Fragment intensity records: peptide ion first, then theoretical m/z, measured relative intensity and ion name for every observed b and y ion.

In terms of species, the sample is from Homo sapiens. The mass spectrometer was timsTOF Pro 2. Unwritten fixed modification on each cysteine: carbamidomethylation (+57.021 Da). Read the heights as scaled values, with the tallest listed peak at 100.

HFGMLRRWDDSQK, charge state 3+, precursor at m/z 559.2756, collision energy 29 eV
275.171 40 y2
285.135 40 b2
362.203 82 y3
477.230 44 y4
600.298 50 b9++
602.315 45 y9++
657.812 100 b10++
667.835 43 y10++
696.346 93 y11++
701.328 53 b11++
742.382 41 b6
765.357 95 b12++
769.880 96 y12++
934.438 46 y7

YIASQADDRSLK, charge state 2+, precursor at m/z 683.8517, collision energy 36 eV
277.155 62 b2
348.192 42 b3
503.330 79 y4
563.282 100 b5
618.357 62 y5
733.384 54 y6
804.421 83 y7
864.373 68 b8
932.480 40 y8
1019.512 17 y9
1090.549 61 y10
1203.633 34 y11
1220.591 15 b11

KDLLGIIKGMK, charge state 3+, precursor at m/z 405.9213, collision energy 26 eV
335.175 40 y3
357.213 65 b3
377.247 77 b7++
430.275 100 y8++
463.270 67 y4
469.805 72 b9++
527.319 39 b5
544.331 13 y10++
576.354 48 y5
640.403 18 b6
689.438 37 y6
746.459 41 y7
753.487 55 b7
859.543 52 y8

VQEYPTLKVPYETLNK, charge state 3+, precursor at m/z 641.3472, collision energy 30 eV
357.177 31 b3
475.287 39 y4
480.263 50 b8++
520.240 16 b4
604.330 17 y5
701.901 100 y12++
783.432 42 y13++
847.954 30 y14++
864.446 43 y7
911.983 23 y15++
959.520 29 b8
1091.609 34 y9

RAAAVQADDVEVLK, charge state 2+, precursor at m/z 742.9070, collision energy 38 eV
260.197 81 y2
370.220 77 b4
587.376 20 y5
597.347 71 b6
702.403 37 y6
783.411 80 b8
898.438 54 b9
997.506 63 b10
1126.549 40 b11
1186.631 31 y11
1225.617 100 b12
1338.701 43 b13